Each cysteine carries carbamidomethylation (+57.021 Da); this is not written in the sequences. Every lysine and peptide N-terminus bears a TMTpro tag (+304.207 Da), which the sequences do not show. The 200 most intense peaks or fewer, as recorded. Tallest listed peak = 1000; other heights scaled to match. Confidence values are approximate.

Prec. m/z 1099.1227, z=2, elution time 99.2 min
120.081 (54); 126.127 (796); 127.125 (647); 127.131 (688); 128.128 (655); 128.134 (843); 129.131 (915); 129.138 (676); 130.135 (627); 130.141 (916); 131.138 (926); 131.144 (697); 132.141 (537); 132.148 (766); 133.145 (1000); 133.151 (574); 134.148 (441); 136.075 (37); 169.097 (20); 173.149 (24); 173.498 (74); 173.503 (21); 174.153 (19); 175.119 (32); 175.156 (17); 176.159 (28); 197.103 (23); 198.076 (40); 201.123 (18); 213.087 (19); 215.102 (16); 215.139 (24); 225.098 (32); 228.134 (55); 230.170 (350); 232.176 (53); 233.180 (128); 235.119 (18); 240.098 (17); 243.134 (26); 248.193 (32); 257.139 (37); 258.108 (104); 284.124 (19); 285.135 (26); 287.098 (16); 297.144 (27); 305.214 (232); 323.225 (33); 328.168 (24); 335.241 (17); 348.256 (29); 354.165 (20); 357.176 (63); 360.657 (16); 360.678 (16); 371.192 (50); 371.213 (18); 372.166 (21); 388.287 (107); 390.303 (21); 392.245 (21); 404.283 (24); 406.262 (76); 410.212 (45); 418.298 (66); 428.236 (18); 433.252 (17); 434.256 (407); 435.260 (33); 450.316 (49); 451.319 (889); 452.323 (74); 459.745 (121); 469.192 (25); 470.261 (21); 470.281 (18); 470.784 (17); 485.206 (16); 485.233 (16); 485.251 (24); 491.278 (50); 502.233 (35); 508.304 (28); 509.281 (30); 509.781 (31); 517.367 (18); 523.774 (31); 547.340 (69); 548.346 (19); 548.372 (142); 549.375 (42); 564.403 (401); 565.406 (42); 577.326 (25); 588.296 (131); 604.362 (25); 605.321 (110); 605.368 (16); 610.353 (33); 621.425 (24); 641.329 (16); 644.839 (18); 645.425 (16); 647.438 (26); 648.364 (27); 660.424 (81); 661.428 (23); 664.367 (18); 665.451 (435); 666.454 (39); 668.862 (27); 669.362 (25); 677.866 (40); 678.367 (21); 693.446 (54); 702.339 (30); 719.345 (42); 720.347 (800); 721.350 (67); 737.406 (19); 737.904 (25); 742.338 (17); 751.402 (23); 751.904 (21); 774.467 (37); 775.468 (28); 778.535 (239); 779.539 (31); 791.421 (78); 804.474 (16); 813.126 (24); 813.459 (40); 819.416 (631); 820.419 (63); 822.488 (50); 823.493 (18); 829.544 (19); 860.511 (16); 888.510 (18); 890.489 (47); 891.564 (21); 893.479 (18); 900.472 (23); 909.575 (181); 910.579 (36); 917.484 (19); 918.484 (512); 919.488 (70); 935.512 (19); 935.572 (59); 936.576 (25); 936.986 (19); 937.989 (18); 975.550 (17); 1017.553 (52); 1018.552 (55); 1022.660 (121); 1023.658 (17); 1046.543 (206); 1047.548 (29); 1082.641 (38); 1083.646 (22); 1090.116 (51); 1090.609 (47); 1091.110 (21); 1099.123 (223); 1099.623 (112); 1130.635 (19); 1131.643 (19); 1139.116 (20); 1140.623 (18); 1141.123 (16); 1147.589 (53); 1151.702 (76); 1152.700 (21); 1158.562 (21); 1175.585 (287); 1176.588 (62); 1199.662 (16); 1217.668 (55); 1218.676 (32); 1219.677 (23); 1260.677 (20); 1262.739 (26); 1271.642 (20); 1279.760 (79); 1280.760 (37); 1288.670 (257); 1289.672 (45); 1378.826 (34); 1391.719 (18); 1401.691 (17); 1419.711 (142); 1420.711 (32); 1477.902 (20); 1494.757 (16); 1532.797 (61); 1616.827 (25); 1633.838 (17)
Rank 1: EGNDVVQELMLTLK, probability 99%
Chemical formula: C84[13C]14H167N19[15N]4O30S
Monoisotopic mass: 2196.2321 Da
Matched intensity: 84%
Cleavages seen: 13 of 13
Taxon: Rattus norvegicus
Order taken from the database: none
Peak assignments: 133.15 -> reporter ion, 131.14 -> reporter ion, 130.14 -> reporter ion, 129.13 -> reporter ion, 451.32 -> y(1), 128.13 -> reporter ion, 720.35 -> b(4), 126.13 -> reporter ion, 132.15 -> reporter ion, 131.14 -> reporter ion, 127.13 -> reporter ion, 129.14 -> reporter ion, 128.13 -> reporter ion, 127.13 -> reporter ion, 819.42 -> b(5), 130.14 -> reporter ion, 133.15 -> reporter ion, 132.14 -> reporter ion, 918.48 -> b(6), 134.15 -> reporter ion, 665.45 -> y(3), 434.26 -> b(1), 564.40 -> y(2), 1175.59 -> b(8), 1288.67 -> b(9), 778.54 -> y(4), 305.21 -> tag ion, 1099.12 -> precursor^2, 1046.54 -> b(7), 909.58 -> y(5), 1419.71 -> b(10), 588.30 -> b(3)-NH3, 1022.66 -> y(6), 1099.62 -> precursor^2 iso1, 605.32 -> b(3), 258.11 -> int. QE, 1279.76 -> y(8), 791.42 -> a(5), 406.26 -> a(1), 1151.70 -> y(7), 452.32 -> y(1) iso1, 919.49 -> b(6) iso1, 721.35 -> b(4) iso1, 820.42 -> b(5) iso1, 357.18 -> int. VQE, 1176.59 -> b(8) iso1, 1532.80 -> b(11), 1018.55 -> a(7), 228.13 -> int. VQ, 1147.59 -> a(8), 1090.12 -> precursor-H2O^2, 371.19 -> int. QEL, 491.28 -> b(2), 1090.61 -> precursor-H2O^2 iso1, 890.49 -> a(6), 1289.67 -> b(9) iso1, 565.41 -> y(2) iso1, 666.45 -> y(3) iso1, 1280.76 -> y(8) iso1, 910.58 -> y(5) iso1, 502.23 -> int. QELM, 1378.83 -> y(9), 435.26 -> b(1) iso1, 1420.71 -> b(10) iso1, 779.54 -> y(4) iso1, 702.34 -> b(4)-H2O, 1047.55 -> b(7) iso1, 243.13 -> int. EL, 647.44 -> y(3)-H2O, 1262.74 -> y(8)-NH3, 1616.83 -> b(12)-NH3, 577.33 -> a(3), 215.14 -> int. LT, 900.47 -> b(6)-H2O, 1152.70 -> y(7) iso1, 891.56 -> y(5)-H2O, 1091.11 -> precursor-H2O^2 iso2, 1158.56 -> b(8)-NH3, 470.26 -> int. VQEL, 1477.90 -> y(10), 1260.68 -> a(9), 1271.64 -> b(9)-NH3, 1391.72 -> a(10), 1023.66 -> y(6) iso1, 240.10 -> int. QE-H2O, 1633.84 -> b(12), 1401.69 -> b(10)-H2O, 215.10 -> int. DV, 287.10 -> int. GND

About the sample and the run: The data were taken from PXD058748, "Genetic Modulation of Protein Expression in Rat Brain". Sample organism: Rattus norvegicus. Experimental condition: material: whole brain. The proteins underwent trypsin digestion. Acquisition: HCD on Orbitrap Fusion.